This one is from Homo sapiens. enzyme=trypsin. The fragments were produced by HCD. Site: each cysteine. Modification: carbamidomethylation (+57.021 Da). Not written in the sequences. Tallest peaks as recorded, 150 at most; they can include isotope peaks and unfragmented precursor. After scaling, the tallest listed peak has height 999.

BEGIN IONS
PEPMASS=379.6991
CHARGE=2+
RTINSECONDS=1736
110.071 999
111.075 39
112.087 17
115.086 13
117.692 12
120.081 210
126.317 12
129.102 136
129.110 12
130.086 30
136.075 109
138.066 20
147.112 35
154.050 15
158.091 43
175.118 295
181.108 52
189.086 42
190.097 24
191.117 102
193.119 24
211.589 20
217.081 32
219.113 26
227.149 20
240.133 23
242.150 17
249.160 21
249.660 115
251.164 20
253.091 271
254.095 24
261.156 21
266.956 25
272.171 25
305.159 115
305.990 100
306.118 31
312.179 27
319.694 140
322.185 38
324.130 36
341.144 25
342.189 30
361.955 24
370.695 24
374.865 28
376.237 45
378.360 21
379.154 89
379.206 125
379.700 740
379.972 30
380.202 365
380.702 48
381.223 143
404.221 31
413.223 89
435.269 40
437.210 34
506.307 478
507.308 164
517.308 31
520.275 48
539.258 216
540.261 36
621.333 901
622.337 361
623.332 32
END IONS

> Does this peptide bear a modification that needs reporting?
No, none.

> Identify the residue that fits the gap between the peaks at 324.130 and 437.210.
The step is 113.080; leucine or isoleucine (L/I) has residue mass 113.084 and matches it.

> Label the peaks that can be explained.
immonium H (110.071); immonium H 13C (111.075); immonium R-NH3 (112.087); immonium F (120.081); y1-NH3 (158.091); y1 (175.118); b4^2 (219.113); b2 (253.091); b2 13C (254.095); y2-NH3 (305.159); b3-H2O (306.118); y2 (322.185); b3 (324.130); p-H2O^2 (370.695); p^2 (379.700); p^2 13C (380.202); p^2 13C2 (380.702); y3 (435.269); b4 (437.210); y4 (506.307); y4 13C (507.308); y5 (621.333); y5 13C (622.337)

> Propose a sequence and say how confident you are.
HDAIFR
Estimated confidence: 98%

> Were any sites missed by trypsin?
Missed cleavages: none.

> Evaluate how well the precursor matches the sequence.
Since the calculated m/z is 379.7008, the error works out to -4.6 ppm.

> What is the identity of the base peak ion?
The peak at m/z 110.071 belongs to immonium H, i.e. the immonium ion of histidine.